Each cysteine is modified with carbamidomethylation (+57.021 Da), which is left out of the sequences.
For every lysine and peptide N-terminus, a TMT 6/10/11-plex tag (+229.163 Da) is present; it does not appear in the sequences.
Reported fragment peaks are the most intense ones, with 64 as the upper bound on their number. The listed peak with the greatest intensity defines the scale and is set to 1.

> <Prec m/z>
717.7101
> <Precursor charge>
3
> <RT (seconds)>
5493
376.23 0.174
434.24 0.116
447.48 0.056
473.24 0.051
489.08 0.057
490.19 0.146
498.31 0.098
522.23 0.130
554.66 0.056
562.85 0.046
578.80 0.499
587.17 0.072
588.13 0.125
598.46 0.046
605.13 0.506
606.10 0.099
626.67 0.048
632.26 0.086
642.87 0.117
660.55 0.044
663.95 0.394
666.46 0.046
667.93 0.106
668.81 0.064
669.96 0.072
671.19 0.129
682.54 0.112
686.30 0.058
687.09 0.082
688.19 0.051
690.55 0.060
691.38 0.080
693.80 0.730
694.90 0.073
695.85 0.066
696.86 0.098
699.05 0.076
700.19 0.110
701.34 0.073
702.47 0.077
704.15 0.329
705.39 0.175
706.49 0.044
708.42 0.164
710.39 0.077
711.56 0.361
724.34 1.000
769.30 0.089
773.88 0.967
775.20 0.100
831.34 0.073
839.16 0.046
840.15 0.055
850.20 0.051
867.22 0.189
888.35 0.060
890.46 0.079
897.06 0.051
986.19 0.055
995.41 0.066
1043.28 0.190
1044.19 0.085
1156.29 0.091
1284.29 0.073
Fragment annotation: 376.23 y1 +K; 490.19 y2 +N; 605.13 y3 +D; 704.15 y4 +V; 867.22 y5 +Y; 434.24 y5^2+; 995.41 y6 +Q; 498.31 y6^2+; 554.66 y7^2+ +L; 897.06 y12^2+; 839.16 b4; 986.19 b5 +F; 1043.28 b6 +G; 522.23 b6^2+; 1156.29 b7 +L; 578.80 b7^2+; 1284.29 b8 +Q; 642.87 b8^2+; 724.34 b9^2+ +Y; 773.88 b10^2+ +V; 831.34 b11^2+ +D; 587.17 y3-18; 588.13 y3-17; 686.30 y4-18; 850.20 y5-17; 711.56 p-18^3+; 606.10 y3 isotope; 1044.19 b6 isotope
Hits:
#1 EVW(+31.99)YFGLQYVDNK | very likely
Mods: dioxidation on W3
Precursor mass error: -0.2 ppm
Intensity explained: 61%
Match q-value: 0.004
Protein: Ezrin (Ezr, P26040)
Protein positions: 41-53
Observed mass: 2150.108 Da

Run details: Organism: Mus musculus. The proteins underwent trypsin digestion. Fragmentation | CID. Fragment tolerance: 0.5 m/z.